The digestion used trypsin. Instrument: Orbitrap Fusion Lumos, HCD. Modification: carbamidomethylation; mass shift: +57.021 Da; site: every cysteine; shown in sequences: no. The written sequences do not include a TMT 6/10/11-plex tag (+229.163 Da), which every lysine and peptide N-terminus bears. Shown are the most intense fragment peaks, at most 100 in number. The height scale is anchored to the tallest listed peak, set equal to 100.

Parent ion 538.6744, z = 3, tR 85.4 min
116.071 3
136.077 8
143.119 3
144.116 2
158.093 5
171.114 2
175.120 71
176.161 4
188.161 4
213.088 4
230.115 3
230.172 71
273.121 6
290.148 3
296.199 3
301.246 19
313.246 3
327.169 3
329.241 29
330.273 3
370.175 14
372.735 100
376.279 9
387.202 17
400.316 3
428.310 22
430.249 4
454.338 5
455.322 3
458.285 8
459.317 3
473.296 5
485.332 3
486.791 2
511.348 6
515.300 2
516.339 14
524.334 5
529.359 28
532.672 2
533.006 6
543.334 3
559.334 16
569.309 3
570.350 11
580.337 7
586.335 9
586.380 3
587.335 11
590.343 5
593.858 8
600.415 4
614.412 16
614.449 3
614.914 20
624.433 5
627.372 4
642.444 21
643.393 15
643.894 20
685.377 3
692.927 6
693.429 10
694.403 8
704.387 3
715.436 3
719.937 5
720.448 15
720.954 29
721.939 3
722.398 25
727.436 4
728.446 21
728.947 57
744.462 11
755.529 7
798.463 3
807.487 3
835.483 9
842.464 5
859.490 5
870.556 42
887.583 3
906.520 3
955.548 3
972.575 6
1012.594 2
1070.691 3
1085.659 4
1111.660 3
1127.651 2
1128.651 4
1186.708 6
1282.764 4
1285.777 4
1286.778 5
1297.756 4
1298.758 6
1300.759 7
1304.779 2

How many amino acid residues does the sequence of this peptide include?
Number of residues: 10.

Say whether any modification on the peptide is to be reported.
Negative.

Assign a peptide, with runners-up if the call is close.
1. VVTLLDKPDR (99%)

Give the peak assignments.
158.093  y1-17
175.120  y1
213.088  int(PD)
230.172  intact tag
273.121  y2-17
290.148  y2
301.246  a1
329.241  b1
370.175  y3-17
372.735  y4^2
387.202  y3
400.316  a2
428.310  b2
430.249  y5^2
455.322  int(KP)
473.296  int(DK)
486.791  y6^2
511.348  b3-18
529.359  b3
532.672  precursor-18^3
543.334  y7^2
570.350  int(DKP)
586.380  int(LDK)
593.858  y8^2
614.412  b7^2
614.449  a4
614.914  b7^2+i
624.433  b4-18
642.444  b4
643.393  y9^2
643.894  y9^2+i
685.377  int(DKPD)
720.448  b9^2
727.436  y4-17
744.462  y4
755.529  b5
842.464  y5-17
859.490  y5
870.556  b6
955.548  y6-17
972.575  y6
1085.659  y7
1186.708  y8
1285.777  y9
1286.778  y9+i

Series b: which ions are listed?
b1, b2, b3, b4, b5, b6, b7 and b9.

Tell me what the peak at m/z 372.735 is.
Peak at m/z 372.735, assigned y4^2: the last 4 residues (KPDR), charge 2+.